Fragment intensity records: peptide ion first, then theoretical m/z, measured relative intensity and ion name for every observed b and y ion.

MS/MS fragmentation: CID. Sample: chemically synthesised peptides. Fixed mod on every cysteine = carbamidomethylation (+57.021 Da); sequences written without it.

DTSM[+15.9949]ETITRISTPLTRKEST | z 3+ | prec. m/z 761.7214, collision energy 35
217.082	1	b2
304.114	1	b3
336.140	1	y3
361.196	1	y6(2+)
451.149	2	b4
464.235	3	y4
466.264	60	y8(2+)
516.788	9	y9(2+)
526.240	19	b9(2+)
560.304	10	y10(2+)
580.192	6	b5
582.782	4	b10(2+)
616.846	9	y11(2+)
620.336	8	y5
626.298	9	b11(2+)
676.822	7	b12(2+)
681.240	10	b6
694.896	25	y12(2+)
721.384	24	y6
725.348	14	b13(2+)
745.420	36	y13(2+)
794.324	5	b7
801.962	34	y14(2+)
832.414	2	b15(2+)
834.468	16	y7
852.486	71	y15(2+)
895.371	6	b8
910.465	5	b16(2+)
917.007	69	y16(2+)
931.521	100	y8
974.512	16	b17(2+)
990.525	33	y17(2+)
1032.568	24	y9
1034.041	33	y18(2+)
1039.033	4	b18(2+)
1051.472	8	b9
1082.549	2	b19(2+)
1084.565	1	y19(2+)
1119.600	20	y10
1164.557	5	b10
1232.684	4	y11
1251.589	4	b11
1352.636	11	b12
1449.689	1	b13
1562.773	1	b14
1663.821	1	b15

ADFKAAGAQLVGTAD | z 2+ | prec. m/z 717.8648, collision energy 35
205.082	3	y2
306.130	3	y3
331.169	1	b7(2+)
334.140	1	b3
363.151	22	y4
366.687	1	b8(2+)
430.717	1	b9(2+)
462.219	23	y5
462.235	23	b4
487.259	6	b10(2+)
533.272	11	b5
536.793	12	b11(2+)
551.299	2	y12(2+)
565.304	4	b12(2+)
575.304	21	y6
604.309	39	b6
615.828	31	b13(2+)
624.833	20	y13(2+)
651.346	30	b14(2+)
661.330	16	b7
682.346	1	y14(2+)
703.362	36	y7
732.367	37	b8
774.399	8	y8
831.421	23	y9
860.426	26	b9
902.458	12	y10
973.495	46	y11
973.510	46	b10
1072.579	100	b11
1101.590	3	y12
1129.600	10	b12
1230.648	6	b13
1248.658	1	y13
1301.685	1	b14

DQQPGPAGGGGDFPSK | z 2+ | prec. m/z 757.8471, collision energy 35
234.145	1	y2
244.093	6	b2
331.198	8	y3
372.151	15	b3
411.193	1	y9(2+)
469.204	1	b4
478.266	5	y4
495.238	1	y11(2+)
523.749	1	y12(2+)
526.226	1	b5
572.275	14	y13(2+)
593.293	1	y5
623.278	1	b6
636.304	19	y14(2+)
650.314	1	y6
694.315	4	b7
700.334	3	y15(2+)
707.336	2	y7
751.337	1	b8
764.357	2	y8
808.358	1	b9
821.379	9	y9
865.380	1	b10
892.416	1	y10
922.401	1	b11
989.469	6	y11
1037.428	4	b12
1046.490	3	y12
1143.543	100	y13
1184.497	11	b13
1271.601	2	y14
1281.549	1	b14
1368.582	1	b15